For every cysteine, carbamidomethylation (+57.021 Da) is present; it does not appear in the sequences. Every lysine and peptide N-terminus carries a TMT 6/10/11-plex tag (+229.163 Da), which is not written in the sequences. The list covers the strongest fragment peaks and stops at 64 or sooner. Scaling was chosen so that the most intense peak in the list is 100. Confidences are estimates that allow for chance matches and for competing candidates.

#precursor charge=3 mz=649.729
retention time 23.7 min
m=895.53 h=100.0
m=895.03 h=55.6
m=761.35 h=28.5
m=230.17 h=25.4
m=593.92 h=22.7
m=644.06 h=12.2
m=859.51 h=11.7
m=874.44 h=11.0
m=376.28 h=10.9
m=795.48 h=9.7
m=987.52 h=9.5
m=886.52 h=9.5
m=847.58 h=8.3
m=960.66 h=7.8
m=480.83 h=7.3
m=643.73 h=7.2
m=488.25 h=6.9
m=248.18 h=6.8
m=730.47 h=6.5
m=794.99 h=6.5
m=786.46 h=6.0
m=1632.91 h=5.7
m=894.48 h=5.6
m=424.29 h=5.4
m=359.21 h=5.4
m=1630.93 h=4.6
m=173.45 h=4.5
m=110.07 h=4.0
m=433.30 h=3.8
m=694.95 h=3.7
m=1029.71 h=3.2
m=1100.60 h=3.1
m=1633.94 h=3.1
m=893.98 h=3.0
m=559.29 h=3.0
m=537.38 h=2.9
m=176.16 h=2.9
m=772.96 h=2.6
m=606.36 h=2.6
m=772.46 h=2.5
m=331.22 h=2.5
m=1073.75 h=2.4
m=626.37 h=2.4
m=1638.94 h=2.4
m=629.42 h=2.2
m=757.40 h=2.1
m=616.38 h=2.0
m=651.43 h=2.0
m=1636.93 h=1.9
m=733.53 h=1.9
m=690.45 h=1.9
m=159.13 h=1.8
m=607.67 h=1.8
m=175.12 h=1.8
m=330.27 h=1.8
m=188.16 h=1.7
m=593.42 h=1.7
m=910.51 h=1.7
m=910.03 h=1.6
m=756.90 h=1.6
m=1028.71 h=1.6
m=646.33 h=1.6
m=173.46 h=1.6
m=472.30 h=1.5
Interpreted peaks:
y1 376.28
y2 733.53
y3 847.58
y3(2+) 424.29
y4 960.66
y4(2+) 480.83
y5 1073.75
y5(2+) 537.38
y6(2+) 593.92
y7(2+) 651.43
y8(2+) 694.95
y9(2+) 730.47
y10(2+) 794.99
b1 359.21
b2 488.25
b3 559.29
b4 646.33
b5 761.35
b6 874.44
b7 987.52
b8 1100.60
b10(2+) 786.46
a1 331.22
prec-18(3+) 643.73
prec-17(3+) 644.06
cleaved tag 230.17
Interpretation: EEASDLLLNKK
Confidence: very high, 99%
Modified residues: only the fixed ones
Formula: C78[13C]12H154N17[15N]3O26
Calculated monoisotopic mass: 1946.1657 Da
Matched intensity: 43%
Cleavages seen: 10 of 10
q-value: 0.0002
Protein: Unconventional myosin-Ie (MYO1E, Q12965)
Position in protein: 720-730
Protein's organism: Homo sapiens

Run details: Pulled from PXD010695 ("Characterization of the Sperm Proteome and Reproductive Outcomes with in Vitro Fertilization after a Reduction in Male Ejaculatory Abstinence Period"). The sample originates from Homo sapiens. Sample conditions: material: sperm from semen; clinical group: normal. The digest was prepared with trypsin. Run on Orbitrap Fusion, fragmented with HCD.